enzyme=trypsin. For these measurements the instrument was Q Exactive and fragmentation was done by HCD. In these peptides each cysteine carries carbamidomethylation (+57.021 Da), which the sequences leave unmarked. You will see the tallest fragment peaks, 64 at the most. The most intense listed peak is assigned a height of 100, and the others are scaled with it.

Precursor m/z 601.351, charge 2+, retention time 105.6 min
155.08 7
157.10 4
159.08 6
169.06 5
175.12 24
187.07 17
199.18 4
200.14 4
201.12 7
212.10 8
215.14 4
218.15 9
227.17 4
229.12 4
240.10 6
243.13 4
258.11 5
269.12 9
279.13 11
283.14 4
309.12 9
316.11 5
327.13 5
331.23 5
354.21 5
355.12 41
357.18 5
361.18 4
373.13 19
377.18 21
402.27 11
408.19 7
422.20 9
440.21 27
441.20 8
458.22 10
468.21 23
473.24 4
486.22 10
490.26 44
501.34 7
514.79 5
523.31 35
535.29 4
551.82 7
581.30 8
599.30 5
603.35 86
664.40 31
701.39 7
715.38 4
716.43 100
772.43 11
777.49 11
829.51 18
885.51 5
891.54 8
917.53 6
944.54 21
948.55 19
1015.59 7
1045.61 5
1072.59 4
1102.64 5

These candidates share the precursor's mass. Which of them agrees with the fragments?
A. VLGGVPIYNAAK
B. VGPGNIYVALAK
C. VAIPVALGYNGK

VGPGNIYVALAK, option B. The b and y ion matches total 3 for A, 13 for B and 2 for C.

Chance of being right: 99%
Assignments:
157.10 → b2+
200.14 → y2-H2O+
201.12 → y2-NH3+
212.10 → int GPG
218.15 → y2+
269.12 → int PGN
331.23 → y3+
402.27 → y4+
408.19 → b5-NH3+
501.34 → y5+
514.79 → y10-NH3++
523.31 → y10++
551.82 → y11++
664.40 → y6+
777.49 → y7+
891.54 → y8+
948.55 → y9+
1045.61 → y10+
1102.64 → y11+